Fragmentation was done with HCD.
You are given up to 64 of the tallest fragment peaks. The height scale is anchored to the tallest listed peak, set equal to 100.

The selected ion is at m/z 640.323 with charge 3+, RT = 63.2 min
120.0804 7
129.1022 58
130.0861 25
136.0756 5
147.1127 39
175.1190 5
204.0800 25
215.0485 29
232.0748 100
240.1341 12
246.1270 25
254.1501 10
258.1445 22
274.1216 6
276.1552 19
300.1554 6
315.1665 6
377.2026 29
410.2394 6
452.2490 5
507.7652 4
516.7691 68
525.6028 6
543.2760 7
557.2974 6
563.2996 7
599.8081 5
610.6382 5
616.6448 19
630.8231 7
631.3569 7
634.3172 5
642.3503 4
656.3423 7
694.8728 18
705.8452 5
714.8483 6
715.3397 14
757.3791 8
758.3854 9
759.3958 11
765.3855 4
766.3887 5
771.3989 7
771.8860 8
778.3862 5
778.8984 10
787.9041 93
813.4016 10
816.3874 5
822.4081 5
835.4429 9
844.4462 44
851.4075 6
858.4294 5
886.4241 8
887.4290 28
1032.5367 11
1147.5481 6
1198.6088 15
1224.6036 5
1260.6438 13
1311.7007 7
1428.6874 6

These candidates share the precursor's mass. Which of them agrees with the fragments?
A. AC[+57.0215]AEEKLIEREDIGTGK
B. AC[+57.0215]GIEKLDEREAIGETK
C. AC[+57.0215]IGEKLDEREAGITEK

Option C: AC[+57.0215]IGEKLDEREAGITEK.

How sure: confident
Fragment assignments:
  129.1022 y1-H2O
  130.0861 y1-NH3
  147.1127 y1
  204.0800 a2
  232.0748 b2
  246.1270 int. C[+57.0215]I-CO
  258.1445 y2-H2O
  274.1216 int. C[+57.0215]I
  276.1552 y2
  300.1554 int. IGE
  315.1665 int. GEK
  377.2026 y3
  452.2490 y8^2
  507.7652 y9-H2O^2
  516.7691 y9^2
  525.6028 y14^3
  563.2996 y15^3
  616.6448 y16^3
  630.8231 y11^2
  634.3172 precursor-H2O^3
  694.8728 y12^2
  715.3397 b13^2
  759.3958 y13^2
  771.8860 b14^2
  778.8984 y14-H2O^2
  787.9041 y14^2
  813.4016 b15-H2O^2
  822.4081 b15^2
  835.4429 y15-H2O^2
  844.4462 y15^2
  887.4290 b8
  1032.5367 y9
  1147.5481 y10
  1260.6438 y11